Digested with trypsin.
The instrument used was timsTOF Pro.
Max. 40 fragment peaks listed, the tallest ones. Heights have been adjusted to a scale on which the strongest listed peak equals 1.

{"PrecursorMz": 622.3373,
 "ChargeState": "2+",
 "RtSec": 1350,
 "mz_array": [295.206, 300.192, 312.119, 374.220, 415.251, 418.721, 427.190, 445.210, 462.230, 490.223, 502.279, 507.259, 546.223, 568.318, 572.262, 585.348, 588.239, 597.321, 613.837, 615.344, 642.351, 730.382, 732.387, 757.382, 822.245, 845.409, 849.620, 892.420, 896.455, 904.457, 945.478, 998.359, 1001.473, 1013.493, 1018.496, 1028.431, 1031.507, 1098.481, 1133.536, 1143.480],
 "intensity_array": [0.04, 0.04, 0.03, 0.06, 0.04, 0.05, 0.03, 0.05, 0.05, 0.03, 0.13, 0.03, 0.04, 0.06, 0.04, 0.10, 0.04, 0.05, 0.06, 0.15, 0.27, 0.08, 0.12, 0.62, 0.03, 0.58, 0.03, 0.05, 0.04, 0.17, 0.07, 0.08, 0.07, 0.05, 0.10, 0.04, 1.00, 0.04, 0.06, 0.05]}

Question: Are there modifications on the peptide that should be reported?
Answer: Yes. To report: deamidation on N5.

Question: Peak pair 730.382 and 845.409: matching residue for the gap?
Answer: The gap comes to 115.027. The residue that fits is asparagine (N) with deamidation, residue mass 115.027.

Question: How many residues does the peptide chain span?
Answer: Peptide length = 12 residues.

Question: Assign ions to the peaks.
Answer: y4 374.22, y5 502.28, y7 730.38, y8 845.41, y10 1031.51, b3 300.19, y10-H2O 1013.49, y10-H2O++ 507.26

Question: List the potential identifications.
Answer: LVSVN(+0.98)DIQGAAR (almost certain, 99%)

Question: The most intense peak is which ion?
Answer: It is y10 at m/z 1031.507: the last 10 residues (SVNDIQGAAR), charge 1+.

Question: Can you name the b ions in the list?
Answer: b3.

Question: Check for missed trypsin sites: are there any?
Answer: Missed cleavages: none.